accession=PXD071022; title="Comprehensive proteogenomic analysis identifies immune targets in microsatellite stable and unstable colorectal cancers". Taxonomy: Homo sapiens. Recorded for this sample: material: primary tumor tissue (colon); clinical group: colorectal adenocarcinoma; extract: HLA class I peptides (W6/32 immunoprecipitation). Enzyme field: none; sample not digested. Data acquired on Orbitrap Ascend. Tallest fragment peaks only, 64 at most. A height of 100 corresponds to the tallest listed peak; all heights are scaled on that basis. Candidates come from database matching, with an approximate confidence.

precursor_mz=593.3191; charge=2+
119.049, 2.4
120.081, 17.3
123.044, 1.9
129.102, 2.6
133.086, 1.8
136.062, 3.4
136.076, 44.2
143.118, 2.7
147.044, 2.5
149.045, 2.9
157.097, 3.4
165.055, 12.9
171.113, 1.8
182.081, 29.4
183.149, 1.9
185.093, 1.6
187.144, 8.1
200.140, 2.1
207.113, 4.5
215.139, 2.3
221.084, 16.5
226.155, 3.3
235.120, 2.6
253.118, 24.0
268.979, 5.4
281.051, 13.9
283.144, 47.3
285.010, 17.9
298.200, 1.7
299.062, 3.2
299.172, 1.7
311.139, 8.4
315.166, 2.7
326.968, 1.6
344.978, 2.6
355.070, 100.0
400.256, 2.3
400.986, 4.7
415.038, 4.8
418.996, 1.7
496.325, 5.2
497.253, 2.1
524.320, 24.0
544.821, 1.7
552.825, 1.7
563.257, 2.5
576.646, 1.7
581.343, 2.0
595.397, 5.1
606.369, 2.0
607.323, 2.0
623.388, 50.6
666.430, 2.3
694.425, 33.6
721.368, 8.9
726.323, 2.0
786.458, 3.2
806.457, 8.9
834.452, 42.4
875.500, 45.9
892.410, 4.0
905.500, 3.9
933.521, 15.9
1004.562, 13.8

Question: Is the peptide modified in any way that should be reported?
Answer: The answer is no.

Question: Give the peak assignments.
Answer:
623.388	int PKANIV
283.144	a2
875.500	y8
136.076	imm Y
834.452	b7
182.081	y1
253.118	y2
524.320	int PKANI
120.081	imm F
933.521	b8
1004.562	b9
806.457	a7
721.368	b6
311.139	b2
226.155	int PK
143.118	int VA-CO
200.140	int KA
607.323	b5
171.113	int VA
299.172	int ANI

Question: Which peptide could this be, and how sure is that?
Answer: FYPKANIVAY
Posterior probability: 0.99
Could also be: none

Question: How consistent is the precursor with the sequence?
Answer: With a calculated m/z of 593.3188, the error comes to +0.5 ppm.

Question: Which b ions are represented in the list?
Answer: b2, b5, b6, b7, b8 and b9.